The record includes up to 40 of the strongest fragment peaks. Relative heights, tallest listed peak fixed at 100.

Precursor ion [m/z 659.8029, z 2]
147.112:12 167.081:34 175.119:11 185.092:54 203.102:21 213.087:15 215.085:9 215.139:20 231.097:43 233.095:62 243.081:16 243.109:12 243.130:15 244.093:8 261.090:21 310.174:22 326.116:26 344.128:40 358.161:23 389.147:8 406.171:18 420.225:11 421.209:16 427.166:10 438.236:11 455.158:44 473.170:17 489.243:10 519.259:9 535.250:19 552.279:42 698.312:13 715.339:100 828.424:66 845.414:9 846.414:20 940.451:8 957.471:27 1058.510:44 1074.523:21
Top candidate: EMTEIYNQYK
Estimated confidence: 99%
Modifications: none
Theoretical neutral mass: 1317.5911 Da
Precursor error: +0.1 ppm
Intensity explained: 67%
Backbone bonds with an ion: 8 of 9
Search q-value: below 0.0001
Source protein: Phospholipase (B9G79_11260, A0A1Z3N9F4)
Organism: Bdellovibrio bacteriovorus
Assigned peaks:
715.339 y5+
828.424 y6+
233.095 a2+
1058.510 y8+
231.097 internal TE
552.279 y4+
344.128 b3-H2O+
957.471 y7+
310.174 y2+
261.090 b2+
203.102 internal TE-CO
535.250 y4-NH3+
406.171 internal YNQ
473.170 b4-H2O+
421.209 y3-NH3+
243.081 b2-H2O+
213.087 internal TE-H2O
698.312 y5-NH3+
147.112 y1+
243.109 internal NQ
438.236 y3+
420.225 y3-H2O+
519.259 internal IYNQ
940.451 y7-NH3+

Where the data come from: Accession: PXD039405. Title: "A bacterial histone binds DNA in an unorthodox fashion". Experimental condition: organism: Bdellovibrio bacteriovorus; material: cells; extract: whole cell extract; method: Q Exactive, HCD, 120 min gradient. Proteins were digested with trypsin. Frag. method: HCD.